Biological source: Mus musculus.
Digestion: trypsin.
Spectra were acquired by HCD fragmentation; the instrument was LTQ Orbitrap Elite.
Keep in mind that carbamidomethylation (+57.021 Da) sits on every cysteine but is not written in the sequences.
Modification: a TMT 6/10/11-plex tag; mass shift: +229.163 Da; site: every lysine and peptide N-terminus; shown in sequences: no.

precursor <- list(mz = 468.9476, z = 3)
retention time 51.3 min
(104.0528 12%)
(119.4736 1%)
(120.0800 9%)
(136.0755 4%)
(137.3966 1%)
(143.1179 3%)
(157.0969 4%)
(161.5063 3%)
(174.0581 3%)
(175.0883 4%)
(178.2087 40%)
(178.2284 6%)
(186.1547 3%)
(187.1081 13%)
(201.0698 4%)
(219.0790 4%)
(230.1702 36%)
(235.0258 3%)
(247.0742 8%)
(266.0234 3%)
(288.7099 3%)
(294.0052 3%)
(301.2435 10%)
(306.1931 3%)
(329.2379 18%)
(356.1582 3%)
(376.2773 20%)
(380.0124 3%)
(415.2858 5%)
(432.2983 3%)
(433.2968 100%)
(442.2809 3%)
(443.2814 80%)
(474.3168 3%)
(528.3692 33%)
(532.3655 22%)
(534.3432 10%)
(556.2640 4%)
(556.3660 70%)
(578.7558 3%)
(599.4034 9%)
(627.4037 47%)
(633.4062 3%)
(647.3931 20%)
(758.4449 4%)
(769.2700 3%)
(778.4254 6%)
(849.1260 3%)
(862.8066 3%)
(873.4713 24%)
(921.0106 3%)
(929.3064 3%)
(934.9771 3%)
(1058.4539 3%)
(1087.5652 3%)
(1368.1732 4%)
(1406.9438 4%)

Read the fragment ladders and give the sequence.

With a charge of 3+, the precursor at m/z 468.9476 amounts to 1403.821 Da as a neutral molecule.

Reading the y ions from the C-terminus, with water plus a proton (19.018) as the start:
y1 376.2773: +357.2595 = K(+229.16)
y2 433.2968: +57.0195 = G
y3 532.3655: +99.0687 = V
y4 647.3931: +115.0276 = D
Difference between MH+ and the last y ion: 757.44 = a stretch of undetermined residues

We read the b series from the N-terminus, starting from a proton (1.007):
b1 329.2379: +328.2306 = V with the terminal +229.16
b2 443.2814: +114.0435 = N
b3 556.3660: +113.0846 = L/I
b4 627.4037: +71.0377 = A
b5 758.4449: +131.0412 = M
b6 873.4713: +115.0264 = D
Delta mass, final b ion to full peptide (MH+ minus water): 513.35 = a gap that fits K(+229.16) + R (order open)

The match is the peptide VNLAMDVGK. Its calculated mass is 1403.821 Da. The masses do not tell L from I, so that choice is not read from the ladders.

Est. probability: 99%
Explained peaks:
m/z 376.28: y1
m/z 433.30: y2
m/z 532.37: y3
m/z 647.39: y4
m/z 329.24: b1
m/z 443.28: b2
m/z 556.37: b3
m/z 627.40: b4
m/z 758.44: b5
m/z 873.47: b6
m/z 301.24: a1
m/z 415.29: a2
m/z 528.37: a3
m/z 157.10: internal-VG
m/z 219.08: internal-MD-CO
m/z 247.07: internal-MD
m/z 104.05: M immonium
m/z 230.17: tag ion